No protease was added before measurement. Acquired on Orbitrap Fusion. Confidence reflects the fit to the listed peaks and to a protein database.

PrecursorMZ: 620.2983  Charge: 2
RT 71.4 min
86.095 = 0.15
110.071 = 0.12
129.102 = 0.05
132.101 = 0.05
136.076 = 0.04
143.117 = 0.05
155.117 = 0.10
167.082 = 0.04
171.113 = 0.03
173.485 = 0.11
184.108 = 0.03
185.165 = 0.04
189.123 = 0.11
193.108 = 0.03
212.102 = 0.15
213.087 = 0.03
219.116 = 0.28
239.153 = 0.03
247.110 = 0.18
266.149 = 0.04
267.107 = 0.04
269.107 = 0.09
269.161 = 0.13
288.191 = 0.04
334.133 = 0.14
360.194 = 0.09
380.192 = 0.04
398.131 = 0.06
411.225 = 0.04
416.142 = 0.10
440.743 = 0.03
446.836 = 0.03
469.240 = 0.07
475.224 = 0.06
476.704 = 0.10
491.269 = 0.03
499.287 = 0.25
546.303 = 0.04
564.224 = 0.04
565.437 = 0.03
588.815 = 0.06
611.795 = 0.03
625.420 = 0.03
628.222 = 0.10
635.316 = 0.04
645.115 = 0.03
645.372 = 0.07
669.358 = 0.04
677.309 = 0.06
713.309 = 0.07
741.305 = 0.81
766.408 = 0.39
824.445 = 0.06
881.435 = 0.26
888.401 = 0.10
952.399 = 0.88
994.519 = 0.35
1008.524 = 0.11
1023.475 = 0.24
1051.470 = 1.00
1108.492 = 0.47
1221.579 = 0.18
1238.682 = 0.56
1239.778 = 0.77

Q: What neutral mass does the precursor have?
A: Taking the proton mass 1.00728 off the m/z and then multiplying by 2 gives 1238.582 Da.

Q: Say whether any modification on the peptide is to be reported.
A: Affirmative: oxidation on M3.

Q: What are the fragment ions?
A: 86.095 immonium L/I; 110.071 immonium H; 132.101 y1; 171.113 y2-H2O; 184.108 int PN-CO; 189.123 y2; 212.102 int PN; 213.087 int PD; 269.107 b2; 288.191 y3; 398.131 b3-H2O; 416.142 b3; 476.704 b8++; 499.287 y5; 564.224 b5-CH4SO; 628.222 b5; 677.309 b6-CH4SO; 713.309 a6; 741.305 b6; 824.445 y8; 888.401 b8-CH4SO; 952.399 b8; 1023.475 a9; 1051.470 b9; 1108.492 b10

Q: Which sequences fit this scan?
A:
* HMM(ox)PDLPNVGL, 0.95